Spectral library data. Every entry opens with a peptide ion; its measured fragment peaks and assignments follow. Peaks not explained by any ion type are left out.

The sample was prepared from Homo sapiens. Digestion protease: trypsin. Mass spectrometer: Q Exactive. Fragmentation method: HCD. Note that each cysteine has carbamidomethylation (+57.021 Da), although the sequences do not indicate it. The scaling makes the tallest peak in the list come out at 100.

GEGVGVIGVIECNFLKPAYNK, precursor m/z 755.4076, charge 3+
(187.073, 58) b2,
(244.093, 68) b3,
(261.160, 33) y2,
(481.245, 39) b6-H2O,
(592.316, 100) y5,
(720.405, 34) y6,
(748.888, 33) y12++,
(749.388, 38) prec-H2O+++,
(826.941, 58) y14++,
(883.483, 61) y15++,
(1254.608, 33) y10,
(1383.675, 47) y11
Match probability: 99%

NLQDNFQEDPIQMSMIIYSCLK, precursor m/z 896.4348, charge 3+
(200.142, 34) a2,
(211.145, 11) internal-PI,
(228.134, 18) b2,
(260.200, 11) y2,
(339.207, 50) internal-PIQ,
(356.197, 16) b3,
(420.233, 33) y3,
(454.233, 14) internal-DPIQ,
(471.231, 11) b4,
(507.266, 57) y4,
(585.274, 17) b5,
(670.329, 100) y5,
(678.338, 13) y11-H2O++,
(715.315, 24) b6-NH3,
(732.338, 30) b6,
(783.416, 95) y6,
(843.371, 15) b7-NH3,
(972.428, 15) b8-NH3,
(989.455, 17) b8,
(1027.545, 41) y8,
(1104.469, 65) b9,
(1114.583, 76) y9,
(1245.622, 62) y10,
(1297.585, 13) b11-NH3,
(1314.613, 20) b11,
(1356.658, 19) y11-NH3,
(1373.684, 41) y11
Match probability: 99%